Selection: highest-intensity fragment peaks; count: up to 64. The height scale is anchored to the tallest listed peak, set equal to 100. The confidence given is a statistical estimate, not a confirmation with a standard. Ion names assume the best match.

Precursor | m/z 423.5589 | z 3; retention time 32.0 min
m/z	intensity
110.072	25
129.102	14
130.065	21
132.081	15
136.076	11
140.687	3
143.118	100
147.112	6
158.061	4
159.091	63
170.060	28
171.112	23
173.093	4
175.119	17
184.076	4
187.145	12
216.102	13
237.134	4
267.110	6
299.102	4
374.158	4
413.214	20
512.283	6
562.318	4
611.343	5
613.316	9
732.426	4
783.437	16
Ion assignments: 110.07 is H immonium, 129.10 is y1-H2O, 143.12 is a2, 147.11 is y1, 159.09 is W immonium, 171.11 is b2, 173.09 is int TA, 237.13 is int VH, 267.11 is int HE, 413.21 is y3, 512.28 is y4, 611.34 is y5, 783.44 is y7
Interpretation: AVWETAVVHEK
Probability correct: 99%
Modified residues: none
Chemical formula: C58H89N15O17
Mass error: -1.0 ppm
Share of listed intensity explained: 66%
Observed mass: 1267.655 Da

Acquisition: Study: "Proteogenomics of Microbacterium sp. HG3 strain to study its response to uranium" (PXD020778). Derived from Microbacterium sp. Recorded for this sample: strain: HG3. Digested with trypsin. The instrument in this experiment was Q Exactive HF.